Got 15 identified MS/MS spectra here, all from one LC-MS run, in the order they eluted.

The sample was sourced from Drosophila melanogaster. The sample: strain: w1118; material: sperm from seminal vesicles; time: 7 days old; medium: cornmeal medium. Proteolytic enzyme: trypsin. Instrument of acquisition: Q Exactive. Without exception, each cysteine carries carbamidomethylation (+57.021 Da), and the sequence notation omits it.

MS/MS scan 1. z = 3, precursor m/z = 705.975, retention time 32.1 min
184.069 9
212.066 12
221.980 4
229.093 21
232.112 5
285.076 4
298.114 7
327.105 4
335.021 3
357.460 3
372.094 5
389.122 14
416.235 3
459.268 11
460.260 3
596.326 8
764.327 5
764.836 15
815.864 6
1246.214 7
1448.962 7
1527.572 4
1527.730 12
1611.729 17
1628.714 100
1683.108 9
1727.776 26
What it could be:
#1 NNCVTTSNQDQEEHGLNR (prob. 90%)
Chemical formula: C81H130N30O35S
Intensity explained: 61%
Measured neutral mass: 2114.903 Da
Marked peaks:
ion	m/z
y14	1628.71
y15	1727.78
b2	229.09
b3	389.12
b2-NH3	212.07
y4	459.27
y5	596.33
b3-NH3	372.09

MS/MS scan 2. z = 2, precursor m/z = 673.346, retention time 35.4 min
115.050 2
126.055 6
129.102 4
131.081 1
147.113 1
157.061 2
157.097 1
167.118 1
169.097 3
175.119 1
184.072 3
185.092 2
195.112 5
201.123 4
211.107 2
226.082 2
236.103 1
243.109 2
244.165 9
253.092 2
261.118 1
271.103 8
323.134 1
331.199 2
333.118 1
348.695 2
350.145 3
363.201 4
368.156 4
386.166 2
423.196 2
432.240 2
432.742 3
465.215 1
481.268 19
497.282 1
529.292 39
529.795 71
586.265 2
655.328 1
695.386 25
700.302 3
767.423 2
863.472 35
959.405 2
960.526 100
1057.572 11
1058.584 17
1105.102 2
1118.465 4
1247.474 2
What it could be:
#1 GGSSPPPAPTGPAPR (prob. 99%)
Chemical formula: C58H92N18O19
Intensity explained: 59%
Measured neutral mass: 1344.677 Da
Marked peaks:
ion	m/z
y10	960.53
y11++	529.29
y9	863.47
y7	695.39
y11	1057.57
b4-H2O	271.10
internal PP	195.11
b5-H2O	368.16
internal PPPA	363.20
internal PA	169.10
b3-H2O	184.07
b5	386.17
internal SP	185.09
b2	115.05
y9++	432.24
y1	175.12
internal SP-CO	157.10
y5	497.28
internal PP-CO	167.12

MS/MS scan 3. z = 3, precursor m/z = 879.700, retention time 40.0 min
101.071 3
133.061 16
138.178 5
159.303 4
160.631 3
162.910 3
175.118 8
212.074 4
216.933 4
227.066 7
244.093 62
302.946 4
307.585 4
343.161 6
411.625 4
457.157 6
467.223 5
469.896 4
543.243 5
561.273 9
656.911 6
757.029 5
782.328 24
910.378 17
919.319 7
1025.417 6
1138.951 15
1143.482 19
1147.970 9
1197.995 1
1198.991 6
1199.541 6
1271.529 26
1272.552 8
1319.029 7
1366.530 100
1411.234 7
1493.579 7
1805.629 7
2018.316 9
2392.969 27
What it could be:
#1 DQVEQEREEQPDEDQGEEYER (prob. 90%)
Chemical formula: C105H157N31O49
Intensity explained: 65%
Measured neutral mass: 2636.078 Da
Marked peaks:
ion	m/z
y11	1366.53
b2	244.09
b10	1271.53
y6	782.33
b9	1143.48
y7	910.38
y18-H2O++	1138.95
y18++	1147.97
y1	175.12
b2-NH3	227.07
internal PDED	457.16
y8	1025.42
b3	343.16
y3	467.22
imm. Q	101.07

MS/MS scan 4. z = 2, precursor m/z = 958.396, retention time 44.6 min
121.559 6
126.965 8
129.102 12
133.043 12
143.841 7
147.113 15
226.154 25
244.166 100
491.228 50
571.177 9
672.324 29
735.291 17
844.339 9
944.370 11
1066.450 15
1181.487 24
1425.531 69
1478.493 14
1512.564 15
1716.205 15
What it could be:
#1 TGLREDCFSDEDSCPK (prob. 90%)
Chemical formula: C76H118N22O32S2
Intensity explained: 83%
Measured neutral mass: 1914.777 Da
Marked peaks:
ion	m/z
y2	244.17
b12	1425.53
y4	491.23
b6	672.32
y2-H2O	226.15
b10	1181.49
y6	735.29
b9	1066.45
b13	1512.56
y1	147.11
imm. C(cam)	133.04
y1-H2O	129.10

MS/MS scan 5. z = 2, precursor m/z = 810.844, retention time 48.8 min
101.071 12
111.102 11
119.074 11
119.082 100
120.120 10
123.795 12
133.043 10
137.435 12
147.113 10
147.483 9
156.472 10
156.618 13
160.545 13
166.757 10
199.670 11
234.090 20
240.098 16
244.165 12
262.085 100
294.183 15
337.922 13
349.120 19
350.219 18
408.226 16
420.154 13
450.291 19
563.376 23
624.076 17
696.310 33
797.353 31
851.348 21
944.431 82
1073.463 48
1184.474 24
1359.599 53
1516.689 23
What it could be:
#1 TCSAQEFTCQNFK (prob. 99%)
Chemical formula: C67H101N19O24S2
Intensity explained: 53%
Measured neutral mass: 1619.673 Da
Marked peaks:
ion	m/z
b2	262.09
y7	944.43
y11	1359.60
y8	1073.46
y5	696.31
y6	797.35
a2	234.09
b3	349.12
y3	408.23
y2	294.18
b4	420.15
imm. Q	101.07
imm. C(cam)	133.04
y1	147.11

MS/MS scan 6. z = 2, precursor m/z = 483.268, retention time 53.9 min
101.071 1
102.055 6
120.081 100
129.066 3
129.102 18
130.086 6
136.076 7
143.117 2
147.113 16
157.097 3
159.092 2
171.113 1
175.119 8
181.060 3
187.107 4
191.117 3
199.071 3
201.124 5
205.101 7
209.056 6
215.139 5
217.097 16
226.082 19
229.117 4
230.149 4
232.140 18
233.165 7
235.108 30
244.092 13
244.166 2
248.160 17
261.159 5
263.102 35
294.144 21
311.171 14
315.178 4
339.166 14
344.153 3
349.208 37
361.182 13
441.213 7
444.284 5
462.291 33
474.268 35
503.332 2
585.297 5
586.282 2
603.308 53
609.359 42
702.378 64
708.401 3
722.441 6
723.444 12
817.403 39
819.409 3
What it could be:
#1 ENIFLTTK (prob. 99%)
Chemical formula: C44H72N10O14
Intensity explained: 49%
Measured neutral mass: 964.521 Da
Marked peaks:
ion	m/z
imm. F	120.08
y5	609.36
y3	349.21
parent-H2O++	474.27
y4	462.29
b2-H2O	226.08
y1-H2O	129.10
y2	248.16
y1	147.11
b3-H2O	339.17
b2	244.09
internal IF-CO	233.17
a1	102.06
y1-NH3	130.09
y6	722.44
internal IF	261.16
internal LT	215.14
y4-H2O	444.28
y2-H2O	230.15
Likely also present: FDVEIEGR [z=2] - y1 175.12, y2 232.14, b2 263.10, y3 361.18, y5 603.31, y6 702.38, y7 817.40

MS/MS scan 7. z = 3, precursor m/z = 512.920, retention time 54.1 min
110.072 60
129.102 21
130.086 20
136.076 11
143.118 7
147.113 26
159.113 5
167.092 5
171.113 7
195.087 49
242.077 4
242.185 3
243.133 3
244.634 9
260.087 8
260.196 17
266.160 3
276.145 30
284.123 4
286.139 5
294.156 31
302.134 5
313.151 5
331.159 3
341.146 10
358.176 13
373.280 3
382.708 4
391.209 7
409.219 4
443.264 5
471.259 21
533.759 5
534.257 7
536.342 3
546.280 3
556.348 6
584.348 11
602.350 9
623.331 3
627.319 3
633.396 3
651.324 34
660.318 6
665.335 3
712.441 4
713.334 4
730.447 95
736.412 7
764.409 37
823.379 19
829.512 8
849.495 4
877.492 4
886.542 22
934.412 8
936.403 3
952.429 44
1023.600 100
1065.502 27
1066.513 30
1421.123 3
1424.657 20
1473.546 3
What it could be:
#1 LGDSVIEYNHSFR (prob. 99%)
Chemical formula: C68H101N19O22
Intensity explained: 28%
Measured neutral mass: 1535.738 Da
Marked peaks:
ion	m/z
imm. H	110.07
y7	952.43
y8 13C	1066.51
y8	1065.50
y6	823.38
imm. Y	136.08
internal GDS	260.09
y7-H2O	934.41
b2	171.11
y3-H2O	391.21
a2	143.12
y5	660.32
internal DSV	302.13
b3	286.14
internal GDS-H2O	242.08
internal DSV-H2O	284.12
y3	409.22
y4	546.28
Likely also present: HGVPPYLLK [z=2] - y1 147.11, b2 195.09, y2 260.20, b3 294.16, y3 373.28, y4 536.34, y5 633.40, b6 651.32, y6 730.45, b7 764.41, y7 829.51, b8 877.49, y8 886.54

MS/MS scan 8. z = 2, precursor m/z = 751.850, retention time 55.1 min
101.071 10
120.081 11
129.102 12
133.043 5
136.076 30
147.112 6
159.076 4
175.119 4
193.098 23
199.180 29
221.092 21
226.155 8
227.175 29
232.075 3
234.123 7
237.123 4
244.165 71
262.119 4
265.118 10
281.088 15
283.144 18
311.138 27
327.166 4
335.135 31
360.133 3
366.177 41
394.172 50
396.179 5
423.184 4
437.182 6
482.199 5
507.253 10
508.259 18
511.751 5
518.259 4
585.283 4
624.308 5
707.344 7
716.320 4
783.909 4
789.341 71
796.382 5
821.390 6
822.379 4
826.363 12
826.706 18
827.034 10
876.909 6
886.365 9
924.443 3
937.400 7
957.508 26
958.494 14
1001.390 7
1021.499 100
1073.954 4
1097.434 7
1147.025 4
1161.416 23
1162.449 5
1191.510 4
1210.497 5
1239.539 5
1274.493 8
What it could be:
#1 GYNFPQTLM[Oxidation]SGSGK (prob. 90%)
Chemical formula: C65H99N17O22S
Intensity explained: 29%
Measured neutral mass: 1501.685 Da
Marked peaks:
ion	m/z
y10	1021.50
b3	335.14
imm. Y	136.08
a2	193.10
b2	221.09
y1-H2O	129.10
imm. F	120.08
imm. Q	101.07
y1	147.11
y8	796.38
b4	482.20
internal PQT	327.17
y6-CH4SO	518.26
y9	924.44

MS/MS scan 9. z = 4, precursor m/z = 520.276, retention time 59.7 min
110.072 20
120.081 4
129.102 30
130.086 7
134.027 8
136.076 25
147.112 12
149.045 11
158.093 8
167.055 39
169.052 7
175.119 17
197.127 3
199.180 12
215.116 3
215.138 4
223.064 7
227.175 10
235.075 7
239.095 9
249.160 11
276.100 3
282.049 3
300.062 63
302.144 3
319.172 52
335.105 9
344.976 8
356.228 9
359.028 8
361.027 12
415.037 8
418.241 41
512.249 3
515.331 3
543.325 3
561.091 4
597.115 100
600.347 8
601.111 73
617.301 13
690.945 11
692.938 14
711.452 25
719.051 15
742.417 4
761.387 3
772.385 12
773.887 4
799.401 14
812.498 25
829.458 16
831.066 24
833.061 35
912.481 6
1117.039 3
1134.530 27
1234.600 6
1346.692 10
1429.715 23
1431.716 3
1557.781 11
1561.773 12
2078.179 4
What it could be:
#1 IYQHTPQEHVITNVVSGR (prob. 90%)
Chemical formula: C91H144N28O28
Intensity explained: 28%
Measured neutral mass: 2077.075 Da
Marked peaks:
ion	m/z
y3	319.17
y4	418.24
b9	1134.53
imm. Y	136.08
b12-H2O	1429.72
imm. H	110.07
y1	175.12
b10++	617.30
b13-H2O++	772.39
b13	1561.77
a2	249.16
b11	1346.69
y1-NH3	158.09
y3-NH3	302.14
y2-NH3	215.12

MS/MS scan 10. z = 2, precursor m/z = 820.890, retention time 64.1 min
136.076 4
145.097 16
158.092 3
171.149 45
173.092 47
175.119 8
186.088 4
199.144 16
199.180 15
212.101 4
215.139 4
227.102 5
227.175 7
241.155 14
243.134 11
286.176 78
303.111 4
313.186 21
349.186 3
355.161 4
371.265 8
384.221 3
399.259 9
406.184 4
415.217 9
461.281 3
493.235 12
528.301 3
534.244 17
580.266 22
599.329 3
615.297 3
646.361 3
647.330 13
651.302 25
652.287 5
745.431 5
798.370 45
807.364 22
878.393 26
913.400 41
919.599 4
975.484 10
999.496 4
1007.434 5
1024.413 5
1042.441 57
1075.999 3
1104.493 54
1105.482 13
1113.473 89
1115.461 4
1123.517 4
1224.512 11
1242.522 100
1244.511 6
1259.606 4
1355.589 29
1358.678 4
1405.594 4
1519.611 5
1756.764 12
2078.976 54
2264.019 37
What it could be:
#1 TALIEAEDFASGSSSR (prob. 99%)
Chemical formula: C68H109N19O28
Intensity explained: 58%
Measured neutral mass: 1639.765 Da
Marked peaks:
ion	m/z
y12	1242.52
y11	1113.47
b3	286.18
y10	1042.44
b2	173.09
y8	798.37
y9	913.40
y13	1355.59
y7	651.30
y6	580.27
a2	145.10
internal LI-CO	199.18
y5	493.24
y12-H2O	1224.51
internal IE	243.13
b4	399.26
a4	371.27
y1	175.12
internal LI	227.18
internal IE-CO	215.14
b5	528.30
y1-NH3	158.09
y3	349.19
Likely also present: VVNAPILHVNADDPEACIQCAR [z=3] - b2 199.14, b3 313.19, b4 384.22, y3 406.18, y4 534.24, y5 647.33, y7 878.39, y8 1007.43, y9 1104.49, y18 2078.98

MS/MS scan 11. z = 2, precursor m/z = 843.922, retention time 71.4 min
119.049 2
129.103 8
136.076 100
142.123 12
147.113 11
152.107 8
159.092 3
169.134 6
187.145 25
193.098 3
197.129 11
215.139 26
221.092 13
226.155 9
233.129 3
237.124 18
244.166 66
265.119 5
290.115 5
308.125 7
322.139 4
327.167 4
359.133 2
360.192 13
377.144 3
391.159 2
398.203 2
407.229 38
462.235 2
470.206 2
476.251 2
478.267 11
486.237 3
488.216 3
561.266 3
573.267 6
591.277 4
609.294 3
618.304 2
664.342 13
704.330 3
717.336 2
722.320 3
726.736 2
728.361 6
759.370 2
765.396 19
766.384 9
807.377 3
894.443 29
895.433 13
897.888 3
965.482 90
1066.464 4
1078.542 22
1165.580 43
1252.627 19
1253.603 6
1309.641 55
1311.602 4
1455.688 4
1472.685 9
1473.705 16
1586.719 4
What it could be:
#1 LTYGSSLAETWAYPK (prob. 99%)
Chemical formula: C79H115N17O24
Intensity explained: 83%
Measured neutral mass: 1685.829 Da
Marked peaks:
ion	m/z
imm. Y	136.08
y8	965.48
y2	244.17
y12	1309.64
y10	1165.58
y3	407.23
y7	894.44
b2	215.14
a2	187.15
y9	1078.54
y6	765.40
y11	1252.63
internal TY-CO	237.12
internal YG	221.09
b3-H2O	360.19
y5	664.34
y4	478.27
y1	147.11
b2-H2O	197.13
y2-H2O	226.16
y13	1472.69
y1-H2O	129.10
internal YGS	308.13
internal TY	265.12
internal YGS-H2O	290.12
b6-H2O	591.28
internal TYG	322.14
y13-NH3	1455.69
internal AETW	488.22
imm. W	159.09
internal YG-CO	193.10
b6	609.29
y11-NH3++	618.30

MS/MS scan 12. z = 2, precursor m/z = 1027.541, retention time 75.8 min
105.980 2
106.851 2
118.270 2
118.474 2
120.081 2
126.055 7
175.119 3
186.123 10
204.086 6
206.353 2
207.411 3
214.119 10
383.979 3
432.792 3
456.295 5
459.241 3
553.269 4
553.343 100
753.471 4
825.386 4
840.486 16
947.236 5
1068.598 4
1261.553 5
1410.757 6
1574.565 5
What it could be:
#1 NVIDTTLDNEVSTVPPAIR (prob. 90%)
Chemical formula: C88H148N24O32
Intensity explained: 72%
Measured neutral mass: 2053.067 Da
Marked peaks:
ion	m/z
y5	553.34
y8	840.49
a2	186.12
b2	214.12
y13	1410.76
y4	456.30
y10	1068.60
y7	753.47
y1	175.12

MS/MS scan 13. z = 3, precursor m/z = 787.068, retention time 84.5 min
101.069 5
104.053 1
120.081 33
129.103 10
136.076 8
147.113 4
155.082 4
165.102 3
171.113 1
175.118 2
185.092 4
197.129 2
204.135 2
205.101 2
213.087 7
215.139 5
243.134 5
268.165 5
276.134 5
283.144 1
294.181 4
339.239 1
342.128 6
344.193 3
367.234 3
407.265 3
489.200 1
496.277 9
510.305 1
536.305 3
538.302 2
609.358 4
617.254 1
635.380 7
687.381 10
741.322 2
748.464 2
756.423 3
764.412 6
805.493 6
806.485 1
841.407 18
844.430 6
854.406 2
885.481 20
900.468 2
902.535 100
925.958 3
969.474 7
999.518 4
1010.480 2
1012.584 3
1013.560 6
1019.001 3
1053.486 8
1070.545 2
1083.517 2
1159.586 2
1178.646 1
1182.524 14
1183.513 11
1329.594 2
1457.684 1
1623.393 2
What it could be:
#1 KVFYSTDPDEFQPGLVEIFK (prob. 99%)
Chemical formula: C112H163N23O33
Intensity explained: 74%
Measured neutral mass: 2358.182 Da
Marked peaks:
ion	m/z
y8	902.54
imm. F	120.08
b7	841.41
b10	1182.52
y1-H2O	129.10
internal PGLVE	496.28
b9	1053.49
imm. Y	136.08
y5	635.38
internal DP	213.09
y7	805.49
internal PDE	342.13
y9-NH3	1013.56
internal EI	243.13
internal FQ	276.13
internal PGL	268.17
imm. Q	101.07
internal EI-CO	215.14
internal PGLVEI	609.36
y2	294.18
internal PG	155.08
y1	147.11
internal DP-CO	185.09
y3	407.27
internal PGLV	367.23
y4	536.31
y9-H2O	1012.58
b15-NH3++	854.41
b11	1329.59
b4	538.30
y3++	204.14
y6	748.46
internal PDEFQ	617.25
a4	510.31
internal GL	171.11
internal PDEF	489.20
b12	1457.68

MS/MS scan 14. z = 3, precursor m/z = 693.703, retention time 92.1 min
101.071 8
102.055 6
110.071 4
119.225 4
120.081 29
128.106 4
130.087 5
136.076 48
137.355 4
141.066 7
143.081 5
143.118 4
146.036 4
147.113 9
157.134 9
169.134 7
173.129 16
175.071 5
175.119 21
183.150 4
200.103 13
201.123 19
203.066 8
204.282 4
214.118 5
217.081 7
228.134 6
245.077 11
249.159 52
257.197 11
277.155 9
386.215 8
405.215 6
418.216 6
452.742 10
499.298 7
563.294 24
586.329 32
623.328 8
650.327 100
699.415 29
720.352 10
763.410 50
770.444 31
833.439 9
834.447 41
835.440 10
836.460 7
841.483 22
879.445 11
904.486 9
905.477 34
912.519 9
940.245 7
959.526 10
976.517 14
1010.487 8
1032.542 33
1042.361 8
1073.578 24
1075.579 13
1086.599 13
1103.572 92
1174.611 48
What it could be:
#1 YIGGLDTLAQAAAAISIM[Oxidation]QR (prob. 99%)
Chemical formula: C90H151N25O29S
Intensity explained: 73%
Measured neutral mass: 2078.087 Da
Marked peaks:
ion	m/z
y5	650.33
b11	1103.57
a2	249.16
y6	763.41
imm. Y	136.08
b12	1174.61
y7	834.45
y8	905.48
b10	1032.54
y5-CH4SO	586.33
y6-CH4SO	699.42
y4	563.29
y8-CH4SO	841.48
y1	175.12
internal IS	201.12
internal IS-CO	173.13
y9	976.52
internal AQ	200.10
a11	1075.58
b7	720.35
b2	277.16
y9-CH4SO	912.52
b8	833.44
b9	904.49
y3-CH4SO	386.22
imm. Q	101.07
y4-CH4SO	499.30
internal DT	217.08
internal IGG	228.13
internal AAA	214.12
internal AA	143.08

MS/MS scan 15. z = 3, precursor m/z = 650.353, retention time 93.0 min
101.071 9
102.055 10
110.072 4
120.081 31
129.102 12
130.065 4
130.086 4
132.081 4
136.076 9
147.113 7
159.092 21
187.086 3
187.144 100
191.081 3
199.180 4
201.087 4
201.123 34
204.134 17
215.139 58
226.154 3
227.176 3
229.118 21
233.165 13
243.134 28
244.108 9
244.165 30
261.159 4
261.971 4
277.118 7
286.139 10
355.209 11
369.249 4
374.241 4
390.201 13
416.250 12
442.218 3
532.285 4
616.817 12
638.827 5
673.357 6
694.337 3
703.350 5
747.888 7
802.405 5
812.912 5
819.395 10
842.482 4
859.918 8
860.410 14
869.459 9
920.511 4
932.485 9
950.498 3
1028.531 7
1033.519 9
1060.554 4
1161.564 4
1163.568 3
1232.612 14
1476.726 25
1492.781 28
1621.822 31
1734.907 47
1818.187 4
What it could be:
#1 TLIEFIAQTICKDTAPK (prob. 99%)
Chemical formula: C87H145N21O27S
Intensity explained: 61%
Measured neutral mass: 1948.037 Da
Marked peaks:
ion	m/z
a2	187.14
b2	215.14
y15	1734.91
y14	1621.82
imm. F	120.08
y2	244.17
y13	1492.78
internal IE	243.13
internal IEF	390.20
internal FI-CO	233.17
y4	416.25
y1-H2O	129.10
y11++	616.82
imm. E	102.06
y7	819.40
y8	932.49
imm. Q	101.07
y1	147.11
internal EF	277.12
y12++	673.36
y14-H2O++	802.41
internal LI-CO	199.18
y1-NH3	130.09
internal FI	261.16
internal LI	227.18
y2-H2O	226.15
Likely also present: VEGWAESQSMHAFLAVGK [z=3] - y2 204.13, b2 229.12, b3 286.14, y4 374.24, y8 842.48, y10 1060.55